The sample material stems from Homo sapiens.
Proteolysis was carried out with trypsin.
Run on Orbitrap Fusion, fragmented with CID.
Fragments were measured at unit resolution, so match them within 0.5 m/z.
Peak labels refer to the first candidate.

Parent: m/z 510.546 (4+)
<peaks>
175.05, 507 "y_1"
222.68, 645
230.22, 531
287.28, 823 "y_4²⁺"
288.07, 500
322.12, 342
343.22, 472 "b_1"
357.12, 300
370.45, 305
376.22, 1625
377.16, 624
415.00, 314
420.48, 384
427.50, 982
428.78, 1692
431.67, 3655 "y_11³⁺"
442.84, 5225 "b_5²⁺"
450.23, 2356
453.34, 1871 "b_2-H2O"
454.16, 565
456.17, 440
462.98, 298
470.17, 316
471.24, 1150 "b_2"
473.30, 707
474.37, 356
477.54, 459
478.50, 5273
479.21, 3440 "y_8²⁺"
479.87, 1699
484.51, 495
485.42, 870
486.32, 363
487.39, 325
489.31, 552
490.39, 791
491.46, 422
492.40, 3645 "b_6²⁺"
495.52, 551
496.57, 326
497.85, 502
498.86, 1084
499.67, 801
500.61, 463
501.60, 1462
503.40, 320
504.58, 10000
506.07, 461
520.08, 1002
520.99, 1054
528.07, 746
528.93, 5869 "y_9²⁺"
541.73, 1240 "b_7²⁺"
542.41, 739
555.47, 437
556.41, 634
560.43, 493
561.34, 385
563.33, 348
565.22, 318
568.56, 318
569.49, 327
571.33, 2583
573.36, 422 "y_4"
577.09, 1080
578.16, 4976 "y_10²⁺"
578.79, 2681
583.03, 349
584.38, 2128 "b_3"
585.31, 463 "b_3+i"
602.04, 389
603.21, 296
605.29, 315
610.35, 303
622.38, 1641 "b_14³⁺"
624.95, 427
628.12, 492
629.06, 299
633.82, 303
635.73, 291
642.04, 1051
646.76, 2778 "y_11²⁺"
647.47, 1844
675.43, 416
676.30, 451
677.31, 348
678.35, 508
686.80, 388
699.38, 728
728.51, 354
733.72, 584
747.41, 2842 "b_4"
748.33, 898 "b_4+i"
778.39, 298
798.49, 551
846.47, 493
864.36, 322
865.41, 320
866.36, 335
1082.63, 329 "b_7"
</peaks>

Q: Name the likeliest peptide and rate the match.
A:
* [TMT6plex]-LQLYHVVPSAEELRR: 0.99

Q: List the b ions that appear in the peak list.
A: b1, b2, b3, b4, b5, b6, b7 and b14.